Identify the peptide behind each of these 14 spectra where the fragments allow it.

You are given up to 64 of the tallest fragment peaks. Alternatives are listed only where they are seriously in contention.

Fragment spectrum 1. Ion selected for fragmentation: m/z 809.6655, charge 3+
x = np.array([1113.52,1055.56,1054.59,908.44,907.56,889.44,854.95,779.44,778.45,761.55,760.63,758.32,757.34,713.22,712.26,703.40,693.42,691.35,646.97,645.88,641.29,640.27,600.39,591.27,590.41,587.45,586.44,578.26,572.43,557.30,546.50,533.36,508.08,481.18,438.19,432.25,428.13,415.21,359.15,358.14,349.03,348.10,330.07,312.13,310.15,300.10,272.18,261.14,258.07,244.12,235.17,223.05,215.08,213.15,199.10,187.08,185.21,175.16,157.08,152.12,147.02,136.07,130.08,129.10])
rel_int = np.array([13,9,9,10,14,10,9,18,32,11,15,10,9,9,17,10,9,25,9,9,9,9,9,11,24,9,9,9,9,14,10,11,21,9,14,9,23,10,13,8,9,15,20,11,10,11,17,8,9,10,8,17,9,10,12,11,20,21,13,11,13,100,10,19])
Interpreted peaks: y1 +R at 175.16, y4 +GLS at 432.25, y5 +T at 533.36, y6 +G at 590.41, y7 +T at 691.35, y8 +S at 778.45, y9 +E at 907.56, y10 +F at 1054.59, b2 +LA at 185.21, y12-H3PO4²⁺ at 645.88, a3 at 272.18, y6 M+1 at 591.27, y8 M+1 at 779.44, y9 M+1 at 908.44
Top hit: LADLEHSSGES(ph)S(ph)FESTGTGLSR
Confidence in the match: 25%
Next best: LADLEHS(ph)S(ph)GESSFESTGTGLSR 25%; LADLEHS(ph)SGES(ph)SFESTGTGLSR 15%; LADLEHS(ph)SGESS(ph)FESTGTGLSR 15%

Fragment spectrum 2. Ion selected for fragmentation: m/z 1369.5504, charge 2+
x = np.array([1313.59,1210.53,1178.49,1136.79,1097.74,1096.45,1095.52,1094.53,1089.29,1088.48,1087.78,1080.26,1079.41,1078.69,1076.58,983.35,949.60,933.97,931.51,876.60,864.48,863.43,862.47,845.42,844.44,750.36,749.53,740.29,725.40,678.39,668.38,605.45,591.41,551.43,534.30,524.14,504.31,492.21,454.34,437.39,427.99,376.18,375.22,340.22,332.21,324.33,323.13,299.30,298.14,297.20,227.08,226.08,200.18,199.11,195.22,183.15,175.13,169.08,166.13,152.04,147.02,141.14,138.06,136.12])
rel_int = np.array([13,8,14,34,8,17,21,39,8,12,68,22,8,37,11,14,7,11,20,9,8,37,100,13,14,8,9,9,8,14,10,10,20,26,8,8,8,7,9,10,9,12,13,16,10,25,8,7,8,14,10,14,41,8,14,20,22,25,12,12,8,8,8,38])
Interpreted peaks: none made
Top hit: not identified

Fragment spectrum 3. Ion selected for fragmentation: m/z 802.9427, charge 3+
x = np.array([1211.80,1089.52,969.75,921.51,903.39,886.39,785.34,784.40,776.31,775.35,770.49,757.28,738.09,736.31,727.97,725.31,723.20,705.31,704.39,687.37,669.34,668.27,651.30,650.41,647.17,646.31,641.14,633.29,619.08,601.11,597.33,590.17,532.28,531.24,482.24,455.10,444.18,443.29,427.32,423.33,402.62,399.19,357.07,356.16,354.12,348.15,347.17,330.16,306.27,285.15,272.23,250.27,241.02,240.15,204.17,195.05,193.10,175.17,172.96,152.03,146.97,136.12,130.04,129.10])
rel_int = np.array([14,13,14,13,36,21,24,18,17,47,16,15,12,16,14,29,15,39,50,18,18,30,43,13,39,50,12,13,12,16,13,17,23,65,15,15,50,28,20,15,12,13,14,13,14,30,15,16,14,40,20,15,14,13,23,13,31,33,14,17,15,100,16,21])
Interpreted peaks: y1 +R at 175.17, y3 +AT at 347.17, y4 +P at 444.18, y5 +S at 531.24, y6 +D at 646.31, y7 +E at 775.35, y8 +Q at 903.39, y10 +GE at 1089.52, b2 +RQ at 285.15, y3-NH3 at 330.16, y7-H2O at 757.28, y8-NH3 at 886.39, b3-H3PO4 at 354.12, b6-H3PO4²⁺ at 348.15, a1 at 129.10, precursor-H3PO4³⁺ at 770.49, y5 M+1 at 532.28, y7 M+1 at 776.31
Top hit: RQS(ph)SSS(ph)AGDS(ph)DGEQEDSPATR
Confidence in the match: 20%
Next best: RQS(ph)S(ph)SSAGDS(ph)DGEQEDSPATR 15%; RQS(ph)SS(ph)SAGDS(ph)DGEQEDSPATR 15%; RQSS(ph)SS(ph)AGDS(ph)DGEQEDSPATR 10%

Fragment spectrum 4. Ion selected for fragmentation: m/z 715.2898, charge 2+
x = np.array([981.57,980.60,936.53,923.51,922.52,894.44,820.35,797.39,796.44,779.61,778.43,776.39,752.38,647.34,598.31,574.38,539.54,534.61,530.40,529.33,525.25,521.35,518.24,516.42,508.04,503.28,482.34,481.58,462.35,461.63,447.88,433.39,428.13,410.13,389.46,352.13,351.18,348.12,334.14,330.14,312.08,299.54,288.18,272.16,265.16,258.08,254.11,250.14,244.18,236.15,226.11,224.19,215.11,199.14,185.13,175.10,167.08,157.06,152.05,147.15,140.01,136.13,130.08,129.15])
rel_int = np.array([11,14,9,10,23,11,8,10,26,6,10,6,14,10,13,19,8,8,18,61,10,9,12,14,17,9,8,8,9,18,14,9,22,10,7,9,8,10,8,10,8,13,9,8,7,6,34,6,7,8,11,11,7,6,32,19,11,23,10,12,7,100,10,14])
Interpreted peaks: y1 +R at 175.10, y2 +L at 288.18, y5 +PGS at 529.33, y8 +PTS(ph) at 894.44, y8²⁺ at 447.88, b2 +SP at 185.13, b3 +S(ph) at 352.13, y6-H3PO4 at 598.31, y8-H3PO4 at 796.44, y10-H3PO4 at 980.60, b2-H2O at 167.08, b3-H3PO4 at 254.11, b3-H2O at 334.14, b4-H3PO4 at 351.18, b5-H2O at 518.24, a2 or y1-H2O at 157.06, y5 M+1 at 530.40
Top hit: SPS(ph)PSPTS(ph)PGSLR
Confidence in the match: 85%
Next best: none in contention
Formula: C53H90N16O26P2; Error: -2.6 ppm; Protein match: Serine/threonine-protein kinase DCLK1 (Dclk1, Q9JLM8); Order not fixed by the main ion series: S1-P2, P4-S5, P6-S8, P9-S11

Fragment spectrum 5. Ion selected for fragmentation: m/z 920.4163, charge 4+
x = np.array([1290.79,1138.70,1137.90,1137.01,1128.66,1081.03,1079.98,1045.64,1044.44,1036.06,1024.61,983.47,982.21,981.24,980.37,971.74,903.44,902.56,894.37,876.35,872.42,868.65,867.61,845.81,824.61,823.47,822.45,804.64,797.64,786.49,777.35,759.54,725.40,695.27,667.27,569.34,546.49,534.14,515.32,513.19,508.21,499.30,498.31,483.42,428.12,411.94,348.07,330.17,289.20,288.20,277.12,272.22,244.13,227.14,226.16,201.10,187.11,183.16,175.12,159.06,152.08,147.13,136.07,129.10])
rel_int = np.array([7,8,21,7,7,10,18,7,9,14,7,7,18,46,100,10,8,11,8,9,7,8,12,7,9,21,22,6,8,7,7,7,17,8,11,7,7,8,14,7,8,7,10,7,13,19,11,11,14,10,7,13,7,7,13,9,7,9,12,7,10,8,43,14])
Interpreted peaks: none made
Top hit: no reliable match

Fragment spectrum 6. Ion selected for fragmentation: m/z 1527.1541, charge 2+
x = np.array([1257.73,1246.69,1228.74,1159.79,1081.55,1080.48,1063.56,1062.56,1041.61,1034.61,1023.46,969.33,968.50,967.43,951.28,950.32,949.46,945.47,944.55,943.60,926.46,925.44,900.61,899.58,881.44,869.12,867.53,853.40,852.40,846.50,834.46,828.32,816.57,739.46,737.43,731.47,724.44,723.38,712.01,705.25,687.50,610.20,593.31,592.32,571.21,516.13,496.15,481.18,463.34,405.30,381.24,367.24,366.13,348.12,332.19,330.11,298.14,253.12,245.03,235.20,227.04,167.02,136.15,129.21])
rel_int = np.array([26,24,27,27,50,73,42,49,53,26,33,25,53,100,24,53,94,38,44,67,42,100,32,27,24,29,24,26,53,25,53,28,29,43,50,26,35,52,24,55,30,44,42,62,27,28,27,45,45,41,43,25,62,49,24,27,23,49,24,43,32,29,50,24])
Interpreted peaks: none made
Top hit: none found

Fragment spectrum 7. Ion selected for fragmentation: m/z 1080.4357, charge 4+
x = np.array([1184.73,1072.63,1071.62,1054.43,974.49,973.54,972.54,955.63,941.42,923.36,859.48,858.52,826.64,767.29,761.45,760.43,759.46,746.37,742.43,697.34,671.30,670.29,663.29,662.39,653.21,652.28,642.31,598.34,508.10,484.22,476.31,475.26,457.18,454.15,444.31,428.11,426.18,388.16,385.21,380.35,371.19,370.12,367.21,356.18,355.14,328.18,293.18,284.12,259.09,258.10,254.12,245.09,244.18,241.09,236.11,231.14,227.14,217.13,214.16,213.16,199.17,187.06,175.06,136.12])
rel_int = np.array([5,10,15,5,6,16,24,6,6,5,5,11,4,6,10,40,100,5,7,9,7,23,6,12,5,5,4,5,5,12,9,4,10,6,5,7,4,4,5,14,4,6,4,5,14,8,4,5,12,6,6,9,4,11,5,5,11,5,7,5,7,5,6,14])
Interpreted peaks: none made
Top hit: unidentified

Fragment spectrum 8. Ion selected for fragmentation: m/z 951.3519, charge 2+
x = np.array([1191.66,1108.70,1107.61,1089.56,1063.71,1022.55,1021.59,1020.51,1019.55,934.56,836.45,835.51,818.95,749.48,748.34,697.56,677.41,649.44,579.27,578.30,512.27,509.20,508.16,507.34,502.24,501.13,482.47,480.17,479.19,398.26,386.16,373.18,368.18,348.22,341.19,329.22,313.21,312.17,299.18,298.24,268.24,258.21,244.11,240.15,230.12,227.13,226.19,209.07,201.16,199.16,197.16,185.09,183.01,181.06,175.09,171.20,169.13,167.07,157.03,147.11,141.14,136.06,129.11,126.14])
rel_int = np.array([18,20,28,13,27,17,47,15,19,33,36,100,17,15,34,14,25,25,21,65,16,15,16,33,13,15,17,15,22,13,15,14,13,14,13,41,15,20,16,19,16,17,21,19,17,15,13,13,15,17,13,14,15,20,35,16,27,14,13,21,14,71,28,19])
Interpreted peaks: y1 +R at 175.09, y4 +SNM at 507.34, y5 +A at 578.30, y6 +V at 677.41, y7 +A at 748.34, y8 +S at 835.51, y9 +V at 934.56, y10 +S at 1021.59, y12-H3PO4 at 1191.66, b2-H3PO4 at 199.16, y5 M+1 at 579.27, y7 M+1 at 749.48, y8 M+1 at 836.45, y10 M+1 at 1022.55
Top hit: ES(ph)SNDS(ph)TSVSAVASNMR
Confidence in the match: 35%
Next best: ESS(ph)NDS(ph)TSVSAVASNMR 20%; ES(ph)SNDST(ph)SVSAVASNMR 15%; ES(ph)S(ph)NDSTSVSAVASNMR 15%

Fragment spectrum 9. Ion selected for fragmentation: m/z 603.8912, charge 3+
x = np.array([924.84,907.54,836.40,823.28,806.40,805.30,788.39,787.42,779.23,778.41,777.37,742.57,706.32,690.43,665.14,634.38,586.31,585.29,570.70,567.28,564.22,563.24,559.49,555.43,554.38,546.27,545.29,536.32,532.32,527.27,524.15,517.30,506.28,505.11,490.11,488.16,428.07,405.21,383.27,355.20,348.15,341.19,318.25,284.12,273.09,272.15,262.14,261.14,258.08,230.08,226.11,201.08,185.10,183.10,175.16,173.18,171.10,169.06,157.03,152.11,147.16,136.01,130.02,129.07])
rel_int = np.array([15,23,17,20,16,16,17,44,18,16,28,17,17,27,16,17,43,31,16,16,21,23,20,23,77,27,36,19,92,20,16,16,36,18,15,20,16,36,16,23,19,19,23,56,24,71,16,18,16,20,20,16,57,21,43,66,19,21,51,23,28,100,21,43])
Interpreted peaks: y1 +K at 147.16, y3 +GG at 261.14, y4 +G at 318.25, y5 +S at 405.21, y6 +T at 506.28, y8 +SP at 690.43, y9 +P at 787.42, b5 at 665.14, y1-H2O at 129.07, y7-NH3 at 586.31, b16-H2O²⁺ at 823.28, a3 at 355.20, y9 M+1 at 788.39
Top hit: S(ph)QSS(ph)DTEQPSPTSGGGK
Confidence in the match: 45%
Next best: S(ph)QS(ph)SDTEQPSPTSGGGK 40%; SQS(ph)S(ph)DTEQPSPTSGGGK 10%
Protein match: Eukaryotic translation initiation factor 4B (Eif4b, Q8BGD9)

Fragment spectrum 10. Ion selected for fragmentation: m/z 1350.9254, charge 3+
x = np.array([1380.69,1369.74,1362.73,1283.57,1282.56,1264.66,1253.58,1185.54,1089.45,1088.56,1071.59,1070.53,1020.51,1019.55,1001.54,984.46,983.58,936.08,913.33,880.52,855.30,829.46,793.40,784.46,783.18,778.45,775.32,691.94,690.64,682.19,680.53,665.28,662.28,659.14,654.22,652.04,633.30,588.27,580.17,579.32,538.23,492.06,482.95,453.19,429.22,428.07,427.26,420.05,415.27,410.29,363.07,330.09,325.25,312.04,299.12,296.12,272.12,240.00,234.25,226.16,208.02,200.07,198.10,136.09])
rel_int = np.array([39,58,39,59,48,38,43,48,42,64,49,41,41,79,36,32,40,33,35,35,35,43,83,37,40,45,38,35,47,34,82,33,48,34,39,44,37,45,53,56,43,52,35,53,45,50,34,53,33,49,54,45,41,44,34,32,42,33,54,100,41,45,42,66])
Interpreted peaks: none made
Top hit: unknown

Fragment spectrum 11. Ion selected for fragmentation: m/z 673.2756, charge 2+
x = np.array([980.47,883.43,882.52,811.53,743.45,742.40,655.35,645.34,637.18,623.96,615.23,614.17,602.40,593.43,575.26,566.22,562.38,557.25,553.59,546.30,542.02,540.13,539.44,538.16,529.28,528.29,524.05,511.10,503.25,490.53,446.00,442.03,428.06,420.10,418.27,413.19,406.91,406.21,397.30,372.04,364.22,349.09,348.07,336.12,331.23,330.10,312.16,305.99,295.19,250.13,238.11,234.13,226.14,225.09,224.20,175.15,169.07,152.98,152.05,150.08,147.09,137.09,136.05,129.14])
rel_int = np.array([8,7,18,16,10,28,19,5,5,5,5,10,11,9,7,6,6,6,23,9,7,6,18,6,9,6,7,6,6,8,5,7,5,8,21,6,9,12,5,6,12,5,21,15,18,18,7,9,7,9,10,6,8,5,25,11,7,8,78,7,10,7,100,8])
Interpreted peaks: y1 +K at 147.09, y2 +S at 234.13, y3 +P at 331.23, y4 +S at 418.27, y5 +Q at 546.30, y6 +V at 645.34, y7 +P at 742.40, y9 +AS(ph) at 980.47, y10²⁺ +P at 539.44, y1-H2O at 129.14, y5-H2O at 528.29, y5-NH3 at 529.28, y8-H3PO4 at 811.53, y8-H3PO4²⁺ at 406.21, y9-H3PO4 at 882.52, b3-H2O at 348.07, y7 M+1 at 743.45, y9-H3PO4 M+1 at 883.43
Top hit: ST(ph)PAS(ph)PVQSPSK
Confidence in the match: 70%
Next best: S(ph)TPAS(ph)PVQSPSK 30%
Protein match: Beta-adducin (Add2, Q9QYB8)

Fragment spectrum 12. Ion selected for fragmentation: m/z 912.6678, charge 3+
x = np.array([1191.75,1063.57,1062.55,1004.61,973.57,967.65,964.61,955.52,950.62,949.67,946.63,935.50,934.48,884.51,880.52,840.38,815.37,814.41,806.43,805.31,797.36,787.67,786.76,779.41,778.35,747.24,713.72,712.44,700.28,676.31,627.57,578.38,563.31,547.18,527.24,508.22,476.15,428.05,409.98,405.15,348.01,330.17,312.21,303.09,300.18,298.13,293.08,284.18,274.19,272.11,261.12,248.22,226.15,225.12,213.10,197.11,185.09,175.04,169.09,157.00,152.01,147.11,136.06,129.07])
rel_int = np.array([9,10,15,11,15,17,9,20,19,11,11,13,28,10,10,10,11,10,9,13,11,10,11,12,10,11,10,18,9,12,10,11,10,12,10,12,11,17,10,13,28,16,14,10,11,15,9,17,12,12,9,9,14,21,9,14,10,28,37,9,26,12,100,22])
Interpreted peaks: none made
Top hit: unidentified

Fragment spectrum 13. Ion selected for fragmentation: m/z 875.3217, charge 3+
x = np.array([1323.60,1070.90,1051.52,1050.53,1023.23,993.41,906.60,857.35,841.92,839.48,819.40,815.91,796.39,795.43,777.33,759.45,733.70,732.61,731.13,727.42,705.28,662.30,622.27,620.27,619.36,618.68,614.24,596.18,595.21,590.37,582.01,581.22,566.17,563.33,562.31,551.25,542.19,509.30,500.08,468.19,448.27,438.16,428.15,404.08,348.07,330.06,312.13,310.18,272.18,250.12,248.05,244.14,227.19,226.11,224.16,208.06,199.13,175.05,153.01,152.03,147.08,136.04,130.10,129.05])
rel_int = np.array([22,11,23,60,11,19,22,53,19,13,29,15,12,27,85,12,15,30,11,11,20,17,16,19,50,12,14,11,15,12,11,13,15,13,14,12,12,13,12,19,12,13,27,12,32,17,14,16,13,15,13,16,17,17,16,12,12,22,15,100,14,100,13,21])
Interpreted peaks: none made
Top hit: none found

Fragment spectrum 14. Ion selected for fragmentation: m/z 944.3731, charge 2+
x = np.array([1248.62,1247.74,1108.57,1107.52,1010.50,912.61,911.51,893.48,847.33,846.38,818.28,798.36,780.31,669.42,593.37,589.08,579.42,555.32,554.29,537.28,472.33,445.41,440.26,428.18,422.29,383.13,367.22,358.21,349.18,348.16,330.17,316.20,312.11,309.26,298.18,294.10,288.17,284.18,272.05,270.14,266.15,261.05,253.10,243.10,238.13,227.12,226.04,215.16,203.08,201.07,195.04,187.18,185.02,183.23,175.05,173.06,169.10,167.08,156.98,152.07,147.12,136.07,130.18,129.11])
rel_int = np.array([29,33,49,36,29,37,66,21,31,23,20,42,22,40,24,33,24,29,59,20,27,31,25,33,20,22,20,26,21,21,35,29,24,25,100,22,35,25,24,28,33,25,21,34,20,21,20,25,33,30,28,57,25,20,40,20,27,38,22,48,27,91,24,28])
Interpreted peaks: y1 +K at 147.12, y2 +H at 284.18, y9 at 1108.57, b2 +DS at 203.08, b3 +L at 316.20, b4 +E at 445.41, b7 +AS(ph)P at 780.31, y1-H2O at 129.11, y2-H2O at 266.15, y4-H3PO4 at 440.26, y6-H3PO4 at 669.42, y7-H3PO4 at 798.36, y8-H3PO4 at 911.51, y9-H3PO4 at 1010.50, y10-H3PO4 at 1107.52, b2-H2O at 185.02, b3-H2O at 298.18, a2 at 175.05, a3 at 288.17, y5-H3PO4 or y10-H3PO4²⁺ at 554.29, y8-H3PO4 M+1 at 912.61
Top hit: DSLEAS(ph)PVLEDNSS(ph)HK
Confidence in the match: 55%
Next best: DSLEAS(ph)PVLEDNS(ph)SHK 45%
Protein match: Ankyrin-2 (Ank2, Q8C8R3)

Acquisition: The sample was sourced from Mus musculus. Spectra from Orbitrap Fusion Lumos. Low-resolution MS/MS; allow 0.5 m/z on fragment masses.